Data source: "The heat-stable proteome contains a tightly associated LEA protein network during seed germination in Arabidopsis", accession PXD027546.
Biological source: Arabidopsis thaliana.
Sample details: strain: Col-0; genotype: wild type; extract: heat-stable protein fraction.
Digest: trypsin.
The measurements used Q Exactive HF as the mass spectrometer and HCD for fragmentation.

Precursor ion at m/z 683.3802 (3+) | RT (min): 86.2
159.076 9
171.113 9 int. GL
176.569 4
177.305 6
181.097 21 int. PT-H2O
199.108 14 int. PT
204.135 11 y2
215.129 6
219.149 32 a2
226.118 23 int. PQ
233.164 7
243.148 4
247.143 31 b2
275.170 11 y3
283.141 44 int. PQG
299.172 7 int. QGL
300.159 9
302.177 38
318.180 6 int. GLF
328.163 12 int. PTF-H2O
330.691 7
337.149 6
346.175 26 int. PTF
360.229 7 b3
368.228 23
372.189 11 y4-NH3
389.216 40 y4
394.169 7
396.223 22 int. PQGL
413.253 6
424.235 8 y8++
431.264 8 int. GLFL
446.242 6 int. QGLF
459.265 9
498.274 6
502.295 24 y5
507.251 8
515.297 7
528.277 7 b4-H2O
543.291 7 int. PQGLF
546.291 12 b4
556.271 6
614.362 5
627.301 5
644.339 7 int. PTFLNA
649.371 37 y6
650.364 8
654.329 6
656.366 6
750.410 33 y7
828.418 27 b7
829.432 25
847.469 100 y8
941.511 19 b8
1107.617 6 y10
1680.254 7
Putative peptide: FVIE(cam)PQGLFLPTFLNAGK
Estimated probability: 0.90
Mods: carbamidomethylation on E4
Molecular formula: C99H150N22O25
Calculated mass: 2047.1142 Da
Explained intensity: 73%
Cleavages seen: 12 of 17
Taxon: Arabidopsis thaliana